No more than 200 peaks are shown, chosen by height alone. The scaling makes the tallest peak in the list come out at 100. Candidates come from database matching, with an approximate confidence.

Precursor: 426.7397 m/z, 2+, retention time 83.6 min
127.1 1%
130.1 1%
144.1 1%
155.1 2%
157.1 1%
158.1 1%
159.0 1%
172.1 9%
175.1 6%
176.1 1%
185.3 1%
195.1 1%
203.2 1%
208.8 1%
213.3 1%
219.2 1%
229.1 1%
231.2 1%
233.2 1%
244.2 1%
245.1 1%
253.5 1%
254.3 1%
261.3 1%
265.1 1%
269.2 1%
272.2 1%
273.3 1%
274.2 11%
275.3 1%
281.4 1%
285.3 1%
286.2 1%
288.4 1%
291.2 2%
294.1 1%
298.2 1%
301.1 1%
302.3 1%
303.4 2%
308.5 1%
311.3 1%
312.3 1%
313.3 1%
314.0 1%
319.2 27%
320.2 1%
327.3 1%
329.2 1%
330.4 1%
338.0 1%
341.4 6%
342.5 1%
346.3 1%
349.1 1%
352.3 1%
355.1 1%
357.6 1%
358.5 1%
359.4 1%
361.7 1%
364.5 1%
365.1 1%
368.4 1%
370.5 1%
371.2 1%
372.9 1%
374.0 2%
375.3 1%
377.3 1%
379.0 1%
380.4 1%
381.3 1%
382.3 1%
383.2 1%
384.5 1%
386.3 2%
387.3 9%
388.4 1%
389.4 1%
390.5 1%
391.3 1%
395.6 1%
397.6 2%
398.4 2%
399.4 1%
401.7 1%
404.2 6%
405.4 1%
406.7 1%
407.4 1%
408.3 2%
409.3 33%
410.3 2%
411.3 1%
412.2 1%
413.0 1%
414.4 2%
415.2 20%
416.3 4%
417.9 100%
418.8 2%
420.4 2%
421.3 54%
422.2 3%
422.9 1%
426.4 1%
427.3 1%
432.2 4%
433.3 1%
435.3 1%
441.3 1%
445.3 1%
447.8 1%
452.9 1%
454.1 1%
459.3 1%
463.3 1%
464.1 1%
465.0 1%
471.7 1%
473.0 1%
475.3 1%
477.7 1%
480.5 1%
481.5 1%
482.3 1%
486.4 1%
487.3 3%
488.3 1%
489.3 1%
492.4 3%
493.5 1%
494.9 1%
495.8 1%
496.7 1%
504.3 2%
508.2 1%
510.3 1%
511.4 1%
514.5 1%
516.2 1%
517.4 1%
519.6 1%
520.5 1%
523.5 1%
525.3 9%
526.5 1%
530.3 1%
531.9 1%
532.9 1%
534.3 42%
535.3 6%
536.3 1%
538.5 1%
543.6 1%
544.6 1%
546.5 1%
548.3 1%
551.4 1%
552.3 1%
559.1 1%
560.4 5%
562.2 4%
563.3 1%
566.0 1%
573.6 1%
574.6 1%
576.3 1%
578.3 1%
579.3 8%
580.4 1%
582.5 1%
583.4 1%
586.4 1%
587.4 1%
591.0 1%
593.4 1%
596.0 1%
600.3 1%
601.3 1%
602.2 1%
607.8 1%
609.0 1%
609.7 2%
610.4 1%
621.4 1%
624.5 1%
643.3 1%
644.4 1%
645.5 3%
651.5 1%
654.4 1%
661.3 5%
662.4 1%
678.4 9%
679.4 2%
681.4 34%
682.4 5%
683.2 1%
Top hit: GNFLFVR, high, 99%
PTMs: none; Calculated monoisotopic mass: 851.4654 Da; Error: -0.6 ppm; Share of listed intensity explained: 68%; Measured neutral mass: 851.465 Da
Fragment annotation: precursor-H2O^2 = 417.9; y3 = 421.3; y4 = 534.3; y5 = 681.4; b3 = 319.2; b4-NH3 = 415.2; y2 = 274.2; b2 = 172.1; b6 = 678.4; b5 = 579.3; y5^2 = 341.4; y1 = 175.1; y4+i = 535.3; y5+i = 682.4; b6-NH3 = 661.3; b4 = 432.2; b4-NH3+i = 416.3; y3+i = 422.2; a3 = 291.2; b6+i = 679.4; b5+i = 580.4; b6-NH3+i = 662.4; b4+i = 433.3

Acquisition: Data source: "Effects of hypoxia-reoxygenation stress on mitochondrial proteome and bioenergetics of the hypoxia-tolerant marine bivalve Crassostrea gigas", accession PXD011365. The sample originates from Magallana gigas. The sample: material: gill mitochondria; extract: phosphoprotein-enriched mitochondrial proteins. The proteins had been digested by trypsin. Fragmentation by CID. Fragments were measured at unit resolution, so match them within 0.5 m/z.